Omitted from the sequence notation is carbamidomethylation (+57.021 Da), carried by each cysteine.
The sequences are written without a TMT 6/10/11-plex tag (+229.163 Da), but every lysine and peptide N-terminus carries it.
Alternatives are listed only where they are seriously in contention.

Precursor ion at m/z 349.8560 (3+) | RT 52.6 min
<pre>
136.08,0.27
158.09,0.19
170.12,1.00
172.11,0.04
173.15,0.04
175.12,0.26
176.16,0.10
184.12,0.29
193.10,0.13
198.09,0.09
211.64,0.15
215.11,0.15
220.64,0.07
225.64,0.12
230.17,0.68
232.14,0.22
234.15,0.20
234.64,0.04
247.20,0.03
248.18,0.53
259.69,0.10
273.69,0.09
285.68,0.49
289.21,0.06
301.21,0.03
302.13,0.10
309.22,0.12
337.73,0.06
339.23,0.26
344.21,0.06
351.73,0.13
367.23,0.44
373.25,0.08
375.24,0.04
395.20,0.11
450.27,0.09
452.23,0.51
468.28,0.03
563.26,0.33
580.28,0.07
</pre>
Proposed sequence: HTQGYGR, 99%
Modified residues: only the fixed ones; Error: +0.1 ppm; Explained intensity: 52%; Protein match: LIX1-like protein (LIX1L, Q8IVB5); Position in protein: 91-97; Measured neutral mass: 1046.546 Da
What each peak is:
136.08: immonium Y
158.09: y1-17
175.12: y1
184.12: b1^2
215.11: y2-17
225.64: b2-18^2
230.17: cleaved tag
232.14: y2
234.64: b2^2
339.23: a1
367.23: b1
395.20: y3
450.27: b2-18
452.23: y4
468.28: b2
563.26: y5-17
580.28: y5

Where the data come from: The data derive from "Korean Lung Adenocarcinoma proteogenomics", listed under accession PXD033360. The sample derives from Homo sapiens. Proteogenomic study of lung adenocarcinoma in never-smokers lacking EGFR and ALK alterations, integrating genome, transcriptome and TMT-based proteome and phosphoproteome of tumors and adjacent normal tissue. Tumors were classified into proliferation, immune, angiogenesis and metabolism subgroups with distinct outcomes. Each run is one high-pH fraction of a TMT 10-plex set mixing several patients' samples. Conditions of this sample: material: lung tissue; clinical group: never-smoker lung adenocarcinoma without EGFR or ALK alteration; extract: tryptic peptides, high-pH reversed-phase fraction, global proteome; fraction: 1. The peptides result from digestion with trypsin. The peptide ions were fragmented by HCD; the mass spectrometer was Q Exactive.